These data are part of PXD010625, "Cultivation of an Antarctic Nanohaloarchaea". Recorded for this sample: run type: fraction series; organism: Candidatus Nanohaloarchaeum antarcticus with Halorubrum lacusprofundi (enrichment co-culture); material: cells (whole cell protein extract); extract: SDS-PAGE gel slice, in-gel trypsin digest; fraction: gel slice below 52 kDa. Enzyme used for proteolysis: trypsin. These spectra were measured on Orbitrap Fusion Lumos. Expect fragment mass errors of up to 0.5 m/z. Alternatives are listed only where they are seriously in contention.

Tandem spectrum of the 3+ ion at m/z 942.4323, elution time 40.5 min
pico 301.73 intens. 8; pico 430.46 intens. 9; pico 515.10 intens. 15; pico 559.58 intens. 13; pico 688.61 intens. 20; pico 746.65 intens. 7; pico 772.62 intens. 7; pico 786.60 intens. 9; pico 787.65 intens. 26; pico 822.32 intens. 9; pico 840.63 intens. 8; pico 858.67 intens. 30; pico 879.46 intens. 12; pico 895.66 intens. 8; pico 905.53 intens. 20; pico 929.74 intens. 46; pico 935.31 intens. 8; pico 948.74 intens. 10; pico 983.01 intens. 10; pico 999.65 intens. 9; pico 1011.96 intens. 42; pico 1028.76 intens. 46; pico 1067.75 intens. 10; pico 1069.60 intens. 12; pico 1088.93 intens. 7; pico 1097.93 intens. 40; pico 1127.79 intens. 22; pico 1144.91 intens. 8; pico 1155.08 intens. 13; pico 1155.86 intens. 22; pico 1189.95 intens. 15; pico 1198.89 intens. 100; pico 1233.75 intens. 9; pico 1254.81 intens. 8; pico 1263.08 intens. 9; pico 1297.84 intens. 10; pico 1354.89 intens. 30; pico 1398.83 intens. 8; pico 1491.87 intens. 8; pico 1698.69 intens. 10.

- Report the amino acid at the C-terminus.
  Arginine (R).

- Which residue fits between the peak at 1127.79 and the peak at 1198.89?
  The gap amounts to 71.10; the matching residue is alanine (A) at residue mass 71.04.

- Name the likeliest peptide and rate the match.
  [Acetyl]-SGNESDGDGGVSDDHGVAVVAAVEAIAER, probability 0.99

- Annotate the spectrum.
  - 559.58: y5+
- 688.61: y6+
- 787.65: y7+
- 858.67: y8+
- 929.74: y9+
- 1028.76: y10+
- 515.10: y10++
- 1127.79: y11+
- 1198.89: y12+
- 1297.84: y13+
- 1354.89: y14+
- 746.65: y15++
- 983.01: y20++
- 1011.96: y21++
- 1097.93: y23++
- 1155.08: y24++
- 1263.08: y26++
- 840.63: y8-H2O+
- 1088.93: y23-H2O++
- 1189.95: y25-H2O++
- 999.65: b11-H2O+

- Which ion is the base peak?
  The peak at m/z 1198.89 is assigned to y12+, which represents the last 12 residues (AVVAAVEAIAER), charge 1+.

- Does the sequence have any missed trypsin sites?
  Count: 0.

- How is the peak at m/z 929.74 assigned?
  m/z 929.74 is assigned as y9+, that is, the last 9 residues (AAVEAIAER), charge 1+.

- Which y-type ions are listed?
  y5, y6, y7, y8, y9, y10, y11, y12, y13, y14, y15, y20, y21, y23, y24 and y26.